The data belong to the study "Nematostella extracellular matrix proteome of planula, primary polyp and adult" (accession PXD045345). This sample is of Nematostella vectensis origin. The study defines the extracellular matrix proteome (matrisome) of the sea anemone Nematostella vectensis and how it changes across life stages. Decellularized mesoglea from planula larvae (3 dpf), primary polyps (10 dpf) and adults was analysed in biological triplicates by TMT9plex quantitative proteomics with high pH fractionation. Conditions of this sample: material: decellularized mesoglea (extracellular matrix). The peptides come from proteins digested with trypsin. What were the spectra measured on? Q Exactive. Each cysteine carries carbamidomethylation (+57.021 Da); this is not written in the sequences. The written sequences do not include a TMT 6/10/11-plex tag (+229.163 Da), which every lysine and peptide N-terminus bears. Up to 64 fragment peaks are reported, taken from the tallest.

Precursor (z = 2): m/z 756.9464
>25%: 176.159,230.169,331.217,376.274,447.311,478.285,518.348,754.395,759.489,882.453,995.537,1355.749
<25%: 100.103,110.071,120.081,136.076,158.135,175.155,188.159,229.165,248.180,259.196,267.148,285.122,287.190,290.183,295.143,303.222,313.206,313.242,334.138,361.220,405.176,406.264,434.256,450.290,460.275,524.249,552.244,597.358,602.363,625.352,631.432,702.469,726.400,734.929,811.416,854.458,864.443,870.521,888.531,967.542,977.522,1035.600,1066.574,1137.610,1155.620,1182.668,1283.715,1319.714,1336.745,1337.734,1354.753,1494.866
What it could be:
- TFFEGAIAAK - 99%
Formula: C66[13C]8H115N13[15N]2O18 | Monoisotopic mass: 1511.8754 Da | Mass error: +1.9 ppm | Share of listed intensity explained: 76% | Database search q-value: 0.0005 | Neutral mass: 1511.878 Da | Order not fixed by the main ion series: none
Fragment annotation:
| m/z | ion |
|---|---|
| 376.274 | y1 |
| 447.311 | y2 |
| 518.348 | y3 |
| 631.432 | y4 |
| 702.469 | y5 |
| 759.489 | y6 |
| 888.531 | y7 |
| 1035.600 | y8 |
| 1182.668 | y9 |
| 331.217 | b1 |
| 478.285 | b2 |
| 625.352 | b3 |
| 754.395 | b4 |
| 811.416 | b5 |
| 882.453 | b6 |
| 995.537 | b7 |
| 1066.574 | b8 |
| 1137.610 | b9 |
| 870.521 | y7-H2O |
| 460.275 | b2-H2O |
| 864.443 | b6-H2O |
| 977.522 | b7-H2O |
| 303.222 | a1 |
| 450.290 | a2 |
| 597.358 | a3 |
| 726.400 | a4 |
| 854.458 | a6 |
| 967.542 | a7 |
| 267.148 | FF-CO internal |
| 295.143 | FF internal |
| 334.138 | FEG internal |
| 405.176 | FEGA internal |
| 120.081 | imm F |
| 230.169 | tag ion |